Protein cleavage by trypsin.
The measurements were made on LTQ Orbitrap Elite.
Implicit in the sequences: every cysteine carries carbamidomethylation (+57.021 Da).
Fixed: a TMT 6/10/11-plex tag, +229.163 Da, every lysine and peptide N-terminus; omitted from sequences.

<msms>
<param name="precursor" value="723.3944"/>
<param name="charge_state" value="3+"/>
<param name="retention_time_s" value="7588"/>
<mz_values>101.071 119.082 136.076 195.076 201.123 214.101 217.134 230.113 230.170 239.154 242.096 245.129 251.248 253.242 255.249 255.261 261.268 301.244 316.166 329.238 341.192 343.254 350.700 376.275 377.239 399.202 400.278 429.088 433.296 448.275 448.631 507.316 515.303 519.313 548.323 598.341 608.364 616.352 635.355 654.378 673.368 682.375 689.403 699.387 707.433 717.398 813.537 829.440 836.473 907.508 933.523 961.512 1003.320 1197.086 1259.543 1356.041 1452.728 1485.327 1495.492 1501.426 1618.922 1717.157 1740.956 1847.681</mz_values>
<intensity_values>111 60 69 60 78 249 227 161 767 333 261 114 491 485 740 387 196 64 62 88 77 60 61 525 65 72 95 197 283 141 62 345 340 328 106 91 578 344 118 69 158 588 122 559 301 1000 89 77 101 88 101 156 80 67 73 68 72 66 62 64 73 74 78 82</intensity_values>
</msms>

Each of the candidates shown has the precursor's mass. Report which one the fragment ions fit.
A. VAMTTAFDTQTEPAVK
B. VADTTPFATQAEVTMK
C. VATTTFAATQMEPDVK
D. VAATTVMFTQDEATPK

Choose B, VADTTPFATQAEVTMK.

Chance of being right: 99%
Labelled peaks:
  101.071 Imm-Q
  230.170 tag ion
  301.244 a1
  316.166 int PFA
  329.238 b1
  376.275 y1
  400.278 b2
  507.316 y2
  515.303 b3
  598.341 b4-18
  608.364 y3
  616.352 b4
  689.403 a5
  699.387 b5-18
  707.433 y4
  717.398 b5
  836.473 y5
  907.508 y6
  933.523 a7
  961.512 b7